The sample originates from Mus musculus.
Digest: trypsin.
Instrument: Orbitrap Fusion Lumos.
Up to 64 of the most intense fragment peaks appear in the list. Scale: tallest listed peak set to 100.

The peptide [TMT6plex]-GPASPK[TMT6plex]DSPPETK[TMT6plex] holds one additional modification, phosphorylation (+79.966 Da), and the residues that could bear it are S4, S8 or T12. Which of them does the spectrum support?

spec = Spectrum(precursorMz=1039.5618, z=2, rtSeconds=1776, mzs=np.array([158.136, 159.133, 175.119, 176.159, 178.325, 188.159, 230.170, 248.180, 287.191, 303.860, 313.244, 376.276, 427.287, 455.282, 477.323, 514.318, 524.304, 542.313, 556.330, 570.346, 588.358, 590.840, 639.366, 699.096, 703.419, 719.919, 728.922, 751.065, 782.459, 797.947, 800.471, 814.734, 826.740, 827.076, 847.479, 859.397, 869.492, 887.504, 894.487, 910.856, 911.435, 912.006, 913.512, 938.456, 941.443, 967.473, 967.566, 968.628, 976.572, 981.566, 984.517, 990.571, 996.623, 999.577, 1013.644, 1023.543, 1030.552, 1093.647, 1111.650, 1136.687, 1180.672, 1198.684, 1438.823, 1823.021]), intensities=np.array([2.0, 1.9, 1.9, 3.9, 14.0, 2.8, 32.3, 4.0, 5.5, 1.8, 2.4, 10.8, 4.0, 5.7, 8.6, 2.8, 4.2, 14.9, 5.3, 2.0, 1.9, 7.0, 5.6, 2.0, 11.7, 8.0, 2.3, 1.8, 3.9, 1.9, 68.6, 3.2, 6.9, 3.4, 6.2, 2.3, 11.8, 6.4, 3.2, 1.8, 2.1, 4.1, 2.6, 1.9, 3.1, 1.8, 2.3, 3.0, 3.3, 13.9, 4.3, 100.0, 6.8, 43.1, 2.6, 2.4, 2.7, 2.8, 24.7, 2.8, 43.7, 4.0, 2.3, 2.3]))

Assigned site S8: [TMT6plex]-GPASPK[TMT6plex]DS[Phospho]PPETK[TMT6plex]. b4 at 542.313, b6 at 996.623 and b7 at 1111.650 can be explained by S8 but not by S4. y2 at 477.323, y4 at 703.419 and y5 at 800.471 will fit S8 but will not fit T12.

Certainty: very strong
Fragment matches:
cleaved tag: 230.170
b1: 287.191
y1: 376.276
a3: 427.287
b3: 455.282
y2: 477.323
a4: 514.318
b4-H2O: 524.304
b4: 542.313
b7++: 556.330
int PK[TMT6plex]D: 570.346
y3-H2O: 588.358
b8-H3PO4++: 590.840
b5: 639.366
y4: 703.419
y9-H3PO4++: 719.919
y5-H2O: 782.459
y5: 800.471
y12-H3PO4++: 847.479
y6-H3PO4: 869.492
y6: 967.473
a6: 968.628
y7-H3PO4: 984.517
parent-H3PO4++: 990.571
b6: 996.623
parent-H2O++: 1030.552
b7-H2O: 1093.647
b7: 1111.650
b8-H3PO4: 1180.672
y9-H3PO4: 1438.823